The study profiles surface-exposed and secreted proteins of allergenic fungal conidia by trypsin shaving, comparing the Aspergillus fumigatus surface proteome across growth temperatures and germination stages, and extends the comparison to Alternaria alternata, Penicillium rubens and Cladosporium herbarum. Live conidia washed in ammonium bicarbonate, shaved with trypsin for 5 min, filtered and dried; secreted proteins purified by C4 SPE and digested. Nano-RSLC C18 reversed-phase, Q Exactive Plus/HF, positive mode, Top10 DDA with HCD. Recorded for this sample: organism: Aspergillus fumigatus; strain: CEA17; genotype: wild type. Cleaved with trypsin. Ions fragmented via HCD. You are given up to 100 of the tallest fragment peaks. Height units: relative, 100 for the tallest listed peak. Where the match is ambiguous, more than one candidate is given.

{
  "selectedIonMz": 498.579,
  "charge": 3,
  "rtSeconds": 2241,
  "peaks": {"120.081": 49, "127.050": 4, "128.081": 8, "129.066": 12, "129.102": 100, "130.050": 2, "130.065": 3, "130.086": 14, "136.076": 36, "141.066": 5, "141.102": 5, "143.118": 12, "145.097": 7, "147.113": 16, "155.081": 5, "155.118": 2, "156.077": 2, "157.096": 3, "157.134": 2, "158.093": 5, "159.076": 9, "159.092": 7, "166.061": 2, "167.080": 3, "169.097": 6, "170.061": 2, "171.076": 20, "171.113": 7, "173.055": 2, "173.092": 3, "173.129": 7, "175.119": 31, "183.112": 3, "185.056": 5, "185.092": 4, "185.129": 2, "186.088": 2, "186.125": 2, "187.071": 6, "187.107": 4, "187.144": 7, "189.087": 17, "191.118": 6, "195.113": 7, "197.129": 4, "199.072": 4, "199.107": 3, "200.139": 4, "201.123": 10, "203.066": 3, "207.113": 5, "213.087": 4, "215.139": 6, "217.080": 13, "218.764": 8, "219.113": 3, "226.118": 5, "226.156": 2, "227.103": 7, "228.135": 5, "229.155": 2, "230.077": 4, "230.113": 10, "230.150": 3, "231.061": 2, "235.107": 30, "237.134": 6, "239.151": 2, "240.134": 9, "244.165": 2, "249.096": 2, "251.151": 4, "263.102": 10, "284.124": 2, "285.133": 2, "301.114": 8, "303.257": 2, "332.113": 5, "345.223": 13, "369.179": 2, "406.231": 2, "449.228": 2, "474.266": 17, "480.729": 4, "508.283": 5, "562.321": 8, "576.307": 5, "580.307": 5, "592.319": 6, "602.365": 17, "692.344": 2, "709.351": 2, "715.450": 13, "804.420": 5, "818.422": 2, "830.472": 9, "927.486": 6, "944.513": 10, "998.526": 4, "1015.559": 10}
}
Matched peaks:
immonium F: 120.081
y1: 175.119
y4: 474.266
y5: 602.365
a2: 189.087
y3: 345.223
b2: 217.080
y6: 715.450
y8: 944.513
y9: 1015.559
y7: 830.472
int(AND): 301.114
y8-NH3: 927.486
b3: 332.113
y1-NH3: 158.093
y9^2: 508.283
y9-NH3: 998.526
b2-H2O: 199.072
Match: TDDFANDLKEGLR - 0.99
Modified residues: none
Explained intensity: 29%
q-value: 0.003
Cleavage: one end was not made by the enzyme